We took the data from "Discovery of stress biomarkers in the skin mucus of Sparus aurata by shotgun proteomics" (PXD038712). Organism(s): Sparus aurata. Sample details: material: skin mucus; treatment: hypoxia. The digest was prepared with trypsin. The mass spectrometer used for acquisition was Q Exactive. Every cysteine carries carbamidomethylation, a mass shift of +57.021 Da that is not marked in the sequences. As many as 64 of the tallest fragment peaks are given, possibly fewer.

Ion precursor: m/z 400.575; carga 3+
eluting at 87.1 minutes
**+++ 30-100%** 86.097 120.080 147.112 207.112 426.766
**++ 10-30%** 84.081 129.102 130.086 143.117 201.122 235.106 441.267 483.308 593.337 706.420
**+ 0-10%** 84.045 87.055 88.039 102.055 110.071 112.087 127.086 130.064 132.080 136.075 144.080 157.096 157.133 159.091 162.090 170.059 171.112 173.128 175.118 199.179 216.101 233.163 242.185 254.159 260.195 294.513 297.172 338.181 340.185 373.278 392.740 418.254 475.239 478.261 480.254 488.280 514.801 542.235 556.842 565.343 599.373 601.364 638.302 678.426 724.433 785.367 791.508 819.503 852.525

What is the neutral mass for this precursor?
By the relation M = (m/z − 1.00728) × 3, M is 1198.703 Da.

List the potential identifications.
SFIPRPELLK
Assignment confidence: 0.99

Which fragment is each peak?
84.045 is Imm-E-H2O, 84.081 is Imm-K-NH3, 86.097 is Imm-L/I, 102.055 is Imm-E, 112.087 is Imm-R-NH3, 120.080 is Imm-F, 129.102 is y1-H2O, 130.086 is y1-NH3, 147.112 is y1, 207.112 is a2, 235.106 is b2, 242.185 is y2-H2O, 254.159 is internal-PR, 260.195 is y2, 340.185 is internal-PEL, 373.278 is y3, 418.254 is y7-NH3 2+, 426.766 is y7 2+, 480.254 is internal-PRPE, 483.308 is y8 2+, 556.842 is y9 2+, 593.337 is internal-PRPEL, 599.373 is y5, 706.420 is internal-PRPELL, 852.525 is y7